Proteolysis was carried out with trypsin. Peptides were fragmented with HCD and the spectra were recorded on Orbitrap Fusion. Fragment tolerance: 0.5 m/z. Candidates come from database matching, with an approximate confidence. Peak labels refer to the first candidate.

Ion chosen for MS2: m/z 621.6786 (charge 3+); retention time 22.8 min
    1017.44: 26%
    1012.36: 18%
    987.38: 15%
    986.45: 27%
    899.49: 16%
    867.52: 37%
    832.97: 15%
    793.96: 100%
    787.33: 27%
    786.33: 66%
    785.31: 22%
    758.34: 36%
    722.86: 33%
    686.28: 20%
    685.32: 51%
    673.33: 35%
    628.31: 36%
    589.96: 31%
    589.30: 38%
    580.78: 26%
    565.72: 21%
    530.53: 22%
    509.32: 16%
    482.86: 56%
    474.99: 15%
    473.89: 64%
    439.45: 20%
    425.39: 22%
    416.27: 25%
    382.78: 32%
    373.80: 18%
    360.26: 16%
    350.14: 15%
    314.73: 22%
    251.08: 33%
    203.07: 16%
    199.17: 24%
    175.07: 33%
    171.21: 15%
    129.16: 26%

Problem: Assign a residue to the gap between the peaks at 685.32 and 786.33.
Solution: The interval measures 101.01 and matches threonine (T), residue mass 101.05.

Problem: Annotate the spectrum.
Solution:
175.07: y1 +R
416.27: y3 +LQ
628.31: y5 +PD
314.73: y5++
685.32: y6 +G
786.33: y7 +T
899.49: y8 +L
986.45: y9 +S
832.97: y15++
199.17: b2 +VV
382.78: b7++
439.45: b8++ +I
482.86: b9++ +S
589.96: b11++ +LT
473.89: b9-H2O++
580.78: b11-H2O++
171.21: a2
686.28: y6 13C
787.33: y7 13C
987.38: y9 13C

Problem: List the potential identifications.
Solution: VVNRHGTISLTGPDLQR
Probability correct: 99%
Other candidates: n/a

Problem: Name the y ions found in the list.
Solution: y1, y3, y5, y6, y7, y8, y9 and y15.

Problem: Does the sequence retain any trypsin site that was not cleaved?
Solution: 1 missed: after R4.

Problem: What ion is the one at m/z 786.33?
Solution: m/z: 786.33 | Ion: y7 | Description: the last 7 residues (TGPDLQR), charge 1+

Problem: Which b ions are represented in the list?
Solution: b2, b7, b8, b9 and b11.